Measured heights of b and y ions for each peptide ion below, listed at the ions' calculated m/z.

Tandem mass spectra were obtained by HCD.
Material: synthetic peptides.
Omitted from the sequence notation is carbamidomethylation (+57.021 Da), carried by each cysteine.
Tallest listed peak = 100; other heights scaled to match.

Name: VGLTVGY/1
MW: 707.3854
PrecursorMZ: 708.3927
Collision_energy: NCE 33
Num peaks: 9
157.097 15 b2
182.081 19 y1
239.103 38 y2
270.181 42 b3
338.171 19 y3
371.229 100 b4
439.219 12 y4
470.297 15 b5
527.319 4 b6

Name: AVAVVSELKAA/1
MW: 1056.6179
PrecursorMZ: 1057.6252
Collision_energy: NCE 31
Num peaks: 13
171.113 19 b2
242.150 58 b3
289.187 24 y3
341.218 100 b4
402.271 16 y4
440.287 34 b5
527.319 13 b6
531.314 8 y5
618.346 18 y6
656.361 27 b7
717.414 11 y7
769.445 22 b8
968.578 52 b10

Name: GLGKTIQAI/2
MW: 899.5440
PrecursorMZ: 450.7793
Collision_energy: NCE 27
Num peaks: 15
132.102 81 y1
171.113 41 b2
203.139 95 y2
228.134 3 b3
331.198 7 y3
349.713 16 b7++
356.229 9 b4
385.232 7 b8++
422.269 3 y8++
457.277 6 b5
570.361 26 b6
673.424 6 y6
698.420 71 b7
730.446 100 y7
769.457 44 b8

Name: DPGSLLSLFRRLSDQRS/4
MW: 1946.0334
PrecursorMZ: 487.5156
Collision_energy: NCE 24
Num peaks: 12
213.087 11 b2
270.108 3 b3
357.140 3 b4
390.210 4 y3
455.585 4 y11+++
481.609 1 b13+++
493.279 28 y12+++
519.951 1 b14+++
530.974 15 y13+++
559.985 18 y14+++
578.992 100 y15+++
611.343 5 y16+++